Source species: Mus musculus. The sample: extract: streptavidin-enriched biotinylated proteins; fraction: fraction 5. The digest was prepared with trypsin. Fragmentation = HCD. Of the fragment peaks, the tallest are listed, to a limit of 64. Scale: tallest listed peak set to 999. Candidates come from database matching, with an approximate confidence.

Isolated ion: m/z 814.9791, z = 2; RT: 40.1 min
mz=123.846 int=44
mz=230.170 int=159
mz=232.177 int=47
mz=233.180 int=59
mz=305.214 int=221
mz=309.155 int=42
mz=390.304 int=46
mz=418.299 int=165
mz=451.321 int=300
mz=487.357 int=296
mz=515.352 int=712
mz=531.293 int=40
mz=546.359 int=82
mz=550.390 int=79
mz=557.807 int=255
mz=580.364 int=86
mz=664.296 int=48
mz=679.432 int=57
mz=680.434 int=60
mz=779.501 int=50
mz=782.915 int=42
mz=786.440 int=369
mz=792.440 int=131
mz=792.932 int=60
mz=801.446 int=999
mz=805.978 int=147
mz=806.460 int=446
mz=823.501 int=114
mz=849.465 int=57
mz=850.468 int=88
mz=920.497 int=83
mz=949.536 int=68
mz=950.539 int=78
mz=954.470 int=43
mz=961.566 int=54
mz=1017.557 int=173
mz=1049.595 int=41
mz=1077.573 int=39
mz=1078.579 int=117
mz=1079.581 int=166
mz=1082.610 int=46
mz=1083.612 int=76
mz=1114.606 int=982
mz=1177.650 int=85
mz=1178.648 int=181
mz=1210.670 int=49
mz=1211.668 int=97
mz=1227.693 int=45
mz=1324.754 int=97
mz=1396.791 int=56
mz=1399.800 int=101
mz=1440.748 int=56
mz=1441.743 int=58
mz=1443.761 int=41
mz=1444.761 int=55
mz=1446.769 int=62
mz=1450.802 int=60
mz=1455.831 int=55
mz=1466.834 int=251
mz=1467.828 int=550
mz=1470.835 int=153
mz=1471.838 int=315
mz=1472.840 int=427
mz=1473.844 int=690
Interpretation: (+304.21)-PLPPNPEEK(+304.21)
Assignment confidence: near certain
Chemical formula: C62[13C]14H123N13[15N]4O21
Theoretical neutral mass: 1627.9431 Da
Precursor mass error: +0.4 ppm
Share of listed intensity explained: 39%
Backbone bonds with an ion: 7 of 8
Precursor neutral mass: 1627.944 Da
Fragment ions: 305.21 [tag ion]; 309.16 [int PPN]; 451.32 [y1]; 487.36 [a2]; 515.35 [b2]; 557.81 [y7^2]; 580.36 [y2]; 664.30 [int PPNPEE]; 805.98 [precursor-H2O^2]; 806.46 [y4]; 823.50 [b5]; 920.50 [y5]; 1017.56 [y6]; 1049.60 [b7]; 1114.61 [y7]; 1178.65 [b8]; 1210.67 [y8-NH3]; 1227.69 [y8]